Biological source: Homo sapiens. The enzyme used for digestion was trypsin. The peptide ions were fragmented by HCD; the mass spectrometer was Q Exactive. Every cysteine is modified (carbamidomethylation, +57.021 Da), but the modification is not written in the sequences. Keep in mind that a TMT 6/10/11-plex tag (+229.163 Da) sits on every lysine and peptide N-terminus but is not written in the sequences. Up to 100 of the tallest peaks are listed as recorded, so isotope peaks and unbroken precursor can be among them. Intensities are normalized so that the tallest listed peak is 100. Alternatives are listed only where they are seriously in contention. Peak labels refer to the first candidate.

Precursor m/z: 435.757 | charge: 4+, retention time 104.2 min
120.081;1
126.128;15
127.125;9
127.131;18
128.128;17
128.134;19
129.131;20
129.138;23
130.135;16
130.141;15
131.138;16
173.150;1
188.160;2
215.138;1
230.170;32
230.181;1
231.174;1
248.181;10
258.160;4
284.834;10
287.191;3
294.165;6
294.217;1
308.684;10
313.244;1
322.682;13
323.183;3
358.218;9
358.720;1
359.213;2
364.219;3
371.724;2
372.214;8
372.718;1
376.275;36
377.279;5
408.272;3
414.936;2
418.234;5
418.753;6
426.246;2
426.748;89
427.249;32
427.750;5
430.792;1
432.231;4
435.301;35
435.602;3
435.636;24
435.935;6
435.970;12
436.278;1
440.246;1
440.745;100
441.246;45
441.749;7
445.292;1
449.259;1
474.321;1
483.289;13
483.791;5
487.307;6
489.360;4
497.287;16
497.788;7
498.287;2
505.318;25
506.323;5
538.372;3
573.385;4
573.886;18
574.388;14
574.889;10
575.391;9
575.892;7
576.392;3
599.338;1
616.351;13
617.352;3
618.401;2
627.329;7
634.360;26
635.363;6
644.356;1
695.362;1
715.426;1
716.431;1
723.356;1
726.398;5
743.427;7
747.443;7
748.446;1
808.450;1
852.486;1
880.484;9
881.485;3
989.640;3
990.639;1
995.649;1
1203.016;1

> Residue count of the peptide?
Length: 10 residues.

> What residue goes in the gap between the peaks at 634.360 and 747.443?
Peak-to-peak difference 113.083; matches leucine or isoleucine (L/I), residue mass 113.084.

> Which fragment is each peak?
y1 +K	376.275
y2 +E	505.318
y3 +E	634.360
y4 +L	747.443
b1 +E	359.213
b2^2 +R	258.160
b3 +E	644.356
b3^2	322.682
b4 +V	743.427
b4^2	372.214
b5 +H	880.484
b5^2	440.745
b5^3	294.165
b6^2 +I	497.287
y2-18	487.307
y3-18	616.351
b3-17	627.329
b4-17	726.398
b5-17^2	432.231
a4	715.426
a5	852.486
intact tag	230.170
reporter ion	126.128
reporter ion	127.125
reporter ion	127.131
reporter ion	128.128
reporter ion	128.134
reporter ion	129.131
reporter ion	129.138
reporter ion	130.135
reporter ion	130.141
reporter ion	131.138
intact tag iso1	231.174
b3^2 iso1	323.183
b4^2 iso1	372.718
y1 iso1	377.279
b5^2 iso1	441.246
b5^2 iso2	441.749
b6^2 iso1	497.788
b6^2 iso2	498.287
y2 iso1	506.323
y3-18 iso1	617.352
y3 iso1	635.363
y4 iso1	748.446
b5 iso1	881.485

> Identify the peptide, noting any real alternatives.
EREVHILEEK, very high

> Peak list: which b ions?
b1, b2, b3, b4, b5 and b6.

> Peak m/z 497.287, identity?
Identity of m/z 497.287: b6^2 - the first 6 residues (EREVHI), charge 2+.